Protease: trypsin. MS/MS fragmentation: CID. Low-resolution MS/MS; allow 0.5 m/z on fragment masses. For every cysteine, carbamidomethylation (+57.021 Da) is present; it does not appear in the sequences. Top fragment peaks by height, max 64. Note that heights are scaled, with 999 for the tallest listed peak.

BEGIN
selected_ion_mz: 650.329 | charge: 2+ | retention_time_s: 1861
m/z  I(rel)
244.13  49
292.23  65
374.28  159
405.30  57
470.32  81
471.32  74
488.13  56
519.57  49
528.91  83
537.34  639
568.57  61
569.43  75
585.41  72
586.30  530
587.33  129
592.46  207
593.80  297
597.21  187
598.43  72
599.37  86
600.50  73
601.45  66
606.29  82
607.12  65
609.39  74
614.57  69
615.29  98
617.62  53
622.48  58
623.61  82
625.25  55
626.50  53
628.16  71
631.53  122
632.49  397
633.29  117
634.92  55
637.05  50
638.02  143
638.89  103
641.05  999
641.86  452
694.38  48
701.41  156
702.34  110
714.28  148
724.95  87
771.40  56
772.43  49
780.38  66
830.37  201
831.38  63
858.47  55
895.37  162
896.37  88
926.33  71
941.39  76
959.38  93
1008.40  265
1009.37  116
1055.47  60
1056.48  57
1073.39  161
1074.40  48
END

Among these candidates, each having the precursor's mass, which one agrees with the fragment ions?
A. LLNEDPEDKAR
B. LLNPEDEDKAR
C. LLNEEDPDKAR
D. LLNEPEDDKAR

Pick C, LLNEEDPDKAR.

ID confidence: 99%
Assigned peaks: 374.28 is y3 | 586.30 is y5 | 701.41 is y6 | 830.37 is y7 | 959.38 is y8 | 1073.39 is y9 | 537.34 is y9++ | 593.80 is y10++ | 470.32 is b4 | 599.37 is b5 | 714.28 is b6 | 926.33 is b8 | 941.39 is y8-H2O | 1055.47 is y9-H2O | 641.05 is prec-H2O++ | 587.33 is y5 13C | 831.38 is y7 13C | 1074.40 is y9 13C